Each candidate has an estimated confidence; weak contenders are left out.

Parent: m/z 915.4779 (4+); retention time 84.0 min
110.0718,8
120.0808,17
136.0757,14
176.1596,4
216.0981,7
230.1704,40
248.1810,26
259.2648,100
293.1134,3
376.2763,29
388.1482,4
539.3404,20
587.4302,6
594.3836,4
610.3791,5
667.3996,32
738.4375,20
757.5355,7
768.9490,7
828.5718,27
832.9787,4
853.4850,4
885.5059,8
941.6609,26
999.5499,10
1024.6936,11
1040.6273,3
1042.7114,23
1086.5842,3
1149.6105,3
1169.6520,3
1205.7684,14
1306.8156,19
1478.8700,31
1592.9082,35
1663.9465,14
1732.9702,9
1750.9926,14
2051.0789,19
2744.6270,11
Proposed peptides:
* [TMT6plex]-K[TMT6plex]AVAITYTGDGGASQGDFYEGINFAGAYK[TMT6plex] [0.99]
Modifications: a TMT 6/10/11-plex tag on the N-terminus, a TMT 6/10/11-plex tag on K1 and a TMT 6/10/11-plex tag on K29
Chemical formula: C158[13C]12H255N36[15N]3O50
Calculated mass: 3657.8924 Da
Source protein: Pyruvate dehydrogenase E1 component subunit alpha (pdhA, P21881)
Neutral mass: 3657.882 Da
Residues the ladder does not order: A2-V3, G9-D10, Q15-D17, F18-E20, G21-I22
Identified fragments: tag ion at 230.1704, b12 at 1592.9082, y4 at 667.3996, b10 at 1478.8700, y1 at 376.2763, b4 at 828.5718, b5 at 941.6609, b6 at 1042.7114, y2 at 539.3404, y5 at 738.4375, b17 at 2051.0789, b8 at 1306.8156, imm(F) at 120.0808, b13 at 1663.9465, b14 at 1750.9926, b7 at 1205.7684, imm(Y) at 136.0757, b6-H2O at 1024.6936, y7 at 999.5499, b14-H2O at 1732.9702, y6 at 885.5059, b3 at 757.5355, internal SQ at 216.0981, b1 at 587.4302, y3 at 610.3791, b7-H2O²⁺ at 594.3836, internal SQGD at 388.1482, y9 at 1169.6520, internal YE at 293.1134

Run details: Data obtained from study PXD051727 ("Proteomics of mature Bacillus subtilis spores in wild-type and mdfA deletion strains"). Sampled organism(s): Bacillus subtilis PY79. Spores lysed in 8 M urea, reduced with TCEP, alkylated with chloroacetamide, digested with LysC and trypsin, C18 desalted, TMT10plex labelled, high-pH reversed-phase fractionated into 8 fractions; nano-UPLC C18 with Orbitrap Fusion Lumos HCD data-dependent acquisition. Experimental condition: strain: PY79; material: mature spores; extract: high pH reversed-phase peptide fraction; fraction: 6. The protein sample was treated with trypsin for digestion.